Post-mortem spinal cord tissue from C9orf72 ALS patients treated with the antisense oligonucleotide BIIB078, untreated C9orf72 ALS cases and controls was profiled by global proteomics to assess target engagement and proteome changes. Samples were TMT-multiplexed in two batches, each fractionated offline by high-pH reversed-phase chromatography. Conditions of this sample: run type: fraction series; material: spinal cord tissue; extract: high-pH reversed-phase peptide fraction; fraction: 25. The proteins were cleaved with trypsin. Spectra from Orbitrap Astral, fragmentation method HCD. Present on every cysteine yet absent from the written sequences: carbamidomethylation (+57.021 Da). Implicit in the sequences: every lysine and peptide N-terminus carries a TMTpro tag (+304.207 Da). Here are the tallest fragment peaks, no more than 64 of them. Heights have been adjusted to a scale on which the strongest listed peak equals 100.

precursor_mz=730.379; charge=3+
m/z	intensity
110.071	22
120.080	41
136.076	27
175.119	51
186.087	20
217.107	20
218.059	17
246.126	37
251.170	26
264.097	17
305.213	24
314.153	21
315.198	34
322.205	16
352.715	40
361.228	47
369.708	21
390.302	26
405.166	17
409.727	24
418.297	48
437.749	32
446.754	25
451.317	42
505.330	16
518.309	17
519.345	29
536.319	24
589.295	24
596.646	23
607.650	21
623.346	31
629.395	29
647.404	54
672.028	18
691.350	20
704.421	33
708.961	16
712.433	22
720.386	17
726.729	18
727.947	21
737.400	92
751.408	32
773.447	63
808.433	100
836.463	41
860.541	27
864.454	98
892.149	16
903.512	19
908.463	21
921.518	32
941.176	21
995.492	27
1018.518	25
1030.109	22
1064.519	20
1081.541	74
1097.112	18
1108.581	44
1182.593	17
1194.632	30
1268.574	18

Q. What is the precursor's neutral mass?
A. 2188.115 Da [(m/z − 1.00728) × 3].

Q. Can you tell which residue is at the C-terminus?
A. Arginine, R.

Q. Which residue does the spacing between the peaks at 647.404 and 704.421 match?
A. The residue mass of glycine (G) is 57.021, which matches the gap of 57.017.

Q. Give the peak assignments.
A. 175.119 y1 +R, 536.319 y4 +TFL, 623.346 y5 +S, 751.408 y6 +Q, 808.433 y7 +G, 921.518 y8 +L, 1081.541 y9 +C, 1194.632 y10 +L, 418.297 b1 +L, 519.345 b2 +T, 647.404 b3 +Q, 704.421 b4 +G, 864.454 b5 +C, 995.492 b6 +M, 1108.581 b7 +L, 518.309 y4-H2O, 903.512 y8-H2O, 1064.519 y9-NH3, 629.395 b3-H2O, 390.302 a1, 836.463 a5, 186.087 QG internal, 218.059 GC internal, 120.080 imm F, 305.213 whole tag

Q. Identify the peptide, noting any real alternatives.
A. LTQGCMLCLGQSTFLR, very high, 99%